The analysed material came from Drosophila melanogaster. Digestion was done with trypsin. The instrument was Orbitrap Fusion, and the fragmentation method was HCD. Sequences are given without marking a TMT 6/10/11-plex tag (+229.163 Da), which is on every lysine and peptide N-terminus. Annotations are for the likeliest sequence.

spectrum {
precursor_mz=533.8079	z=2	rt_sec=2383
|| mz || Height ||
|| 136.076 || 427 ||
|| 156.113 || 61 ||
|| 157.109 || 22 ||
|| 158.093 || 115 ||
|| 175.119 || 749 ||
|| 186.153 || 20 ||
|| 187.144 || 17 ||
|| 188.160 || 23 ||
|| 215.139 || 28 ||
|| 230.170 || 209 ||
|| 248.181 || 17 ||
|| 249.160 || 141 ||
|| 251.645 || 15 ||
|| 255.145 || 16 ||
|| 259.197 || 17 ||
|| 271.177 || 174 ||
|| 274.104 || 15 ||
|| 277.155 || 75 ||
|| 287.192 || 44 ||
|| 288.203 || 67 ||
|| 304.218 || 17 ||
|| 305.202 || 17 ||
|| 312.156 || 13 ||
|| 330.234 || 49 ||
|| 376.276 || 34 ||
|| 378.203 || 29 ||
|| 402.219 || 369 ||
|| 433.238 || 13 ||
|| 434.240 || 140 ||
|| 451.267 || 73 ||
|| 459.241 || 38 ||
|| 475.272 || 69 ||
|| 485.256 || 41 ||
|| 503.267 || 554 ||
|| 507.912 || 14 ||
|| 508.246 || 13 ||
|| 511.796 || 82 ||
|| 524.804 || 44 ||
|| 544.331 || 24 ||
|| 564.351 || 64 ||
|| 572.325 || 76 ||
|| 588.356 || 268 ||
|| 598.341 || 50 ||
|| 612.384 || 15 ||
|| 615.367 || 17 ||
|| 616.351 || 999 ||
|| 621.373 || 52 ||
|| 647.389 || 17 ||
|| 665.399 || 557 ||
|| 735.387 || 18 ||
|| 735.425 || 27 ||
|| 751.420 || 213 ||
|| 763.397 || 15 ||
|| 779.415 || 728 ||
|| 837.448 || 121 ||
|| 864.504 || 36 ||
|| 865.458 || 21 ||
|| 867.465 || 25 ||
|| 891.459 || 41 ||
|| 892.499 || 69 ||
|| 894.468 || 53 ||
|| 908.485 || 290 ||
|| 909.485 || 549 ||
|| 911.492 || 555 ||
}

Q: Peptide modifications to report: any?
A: Negative.

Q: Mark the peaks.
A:
- y1, 175.12
- y2, 288.20
- y3, 451.27
- y4, 564.35
- y5, 665.40
- b1, 287.19
- b2, 402.22
- b3, 503.27
- b4, 616.35
- b5, 779.42
- b6, 892.50
- y1-H2O, 157.11
- y1-NH3, 158.09
- y2-NH3, 271.18
- y3-NH3, 434.24
- y5-H2O, 647.39
- y6-NH3, 763.40
- b3-H2O, 485.26
- b4-H2O, 598.34
- a1, 259.20
- a3, 475.27
- a4, 588.36
- a5, 751.42
- a6, 864.50
- prec-H2O²⁺, 524.80
- internal TI-CO, 187.14
- internal TI, 215.14
- internal IY-CO, 249.16
- internal IY, 277.16
- internal TIY, 378.20
- imm(Y), 136.08
- whole tag, 230.17

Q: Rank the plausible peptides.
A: {"GDTIYIR": "confident, 99%"}

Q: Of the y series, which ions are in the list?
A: y1, y2, y3, y4 and y5.